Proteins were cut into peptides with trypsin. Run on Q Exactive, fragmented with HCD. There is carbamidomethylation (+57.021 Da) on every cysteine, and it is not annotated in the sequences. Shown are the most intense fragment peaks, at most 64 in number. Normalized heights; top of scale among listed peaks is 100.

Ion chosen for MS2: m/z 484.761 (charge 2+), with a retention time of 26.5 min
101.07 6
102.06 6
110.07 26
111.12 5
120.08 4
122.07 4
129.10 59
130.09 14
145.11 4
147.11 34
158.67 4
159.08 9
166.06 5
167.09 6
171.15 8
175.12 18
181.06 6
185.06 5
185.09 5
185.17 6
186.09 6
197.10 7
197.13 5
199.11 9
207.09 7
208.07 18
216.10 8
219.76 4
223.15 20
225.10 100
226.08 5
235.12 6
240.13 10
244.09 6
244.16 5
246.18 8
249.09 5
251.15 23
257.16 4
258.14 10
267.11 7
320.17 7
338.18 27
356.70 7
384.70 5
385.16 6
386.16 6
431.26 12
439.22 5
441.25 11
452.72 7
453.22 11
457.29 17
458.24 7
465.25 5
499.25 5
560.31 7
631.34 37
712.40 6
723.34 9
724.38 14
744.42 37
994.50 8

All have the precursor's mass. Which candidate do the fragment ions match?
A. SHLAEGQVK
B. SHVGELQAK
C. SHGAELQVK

A
The counts of b and y ions that match are 10 for A, 4 for B and 7 for C.

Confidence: 99%
Peak labels:
imm Q	101.07
imm E	102.06
imm H	110.07
y1-H2O	129.10
y1-NH3	130.09
y1	147.11
int GQ	186.09
a2	197.10
b2-H2O	207.09
int HL-CO	223.15
b2	225.10
y2	246.18
int HL	251.15
b3-H2O	320.17
b3	338.18
int AEGQ	386.16
y4	431.26
y8^2+	441.25
y5	560.31
y6	631.34
b7	723.34
y7	744.42